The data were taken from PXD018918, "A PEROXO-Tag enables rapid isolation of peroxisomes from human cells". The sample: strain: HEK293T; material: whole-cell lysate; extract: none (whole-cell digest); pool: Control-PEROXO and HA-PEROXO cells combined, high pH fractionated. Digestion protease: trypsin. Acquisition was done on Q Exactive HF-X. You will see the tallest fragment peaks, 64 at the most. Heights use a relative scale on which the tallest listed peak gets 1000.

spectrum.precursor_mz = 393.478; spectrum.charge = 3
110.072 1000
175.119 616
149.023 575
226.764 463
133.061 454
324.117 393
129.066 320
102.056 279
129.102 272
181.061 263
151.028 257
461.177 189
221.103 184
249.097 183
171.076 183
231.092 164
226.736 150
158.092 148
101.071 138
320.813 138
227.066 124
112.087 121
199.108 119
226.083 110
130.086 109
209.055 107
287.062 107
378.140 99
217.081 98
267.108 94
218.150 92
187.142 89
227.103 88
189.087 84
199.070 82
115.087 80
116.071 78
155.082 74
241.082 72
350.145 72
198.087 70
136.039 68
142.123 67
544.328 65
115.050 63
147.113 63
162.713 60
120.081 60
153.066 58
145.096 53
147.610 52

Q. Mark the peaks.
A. 110.072 [immonium H] | 175.119 [y1] | 324.117 [y2] | 102.056 [immonium E] | 461.177 [y3] | 231.092 [y3^2] | 158.092 [y1-NH3] | 101.071 [immonium Q] | 112.087 [immonium R-NH3] | 217.081 [b2] | 189.087 [a2] | 199.070 [b2-H2O]

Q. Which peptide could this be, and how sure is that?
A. TDQDEEHC[Methylthio]R
Estimated confidence: 90%

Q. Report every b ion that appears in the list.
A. b2.

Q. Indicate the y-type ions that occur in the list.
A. y1, y2 and y3.

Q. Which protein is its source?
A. Proteasomal ubiquitin receptor ADRM1 (ADRM1, Q16186), residues 114 to 122.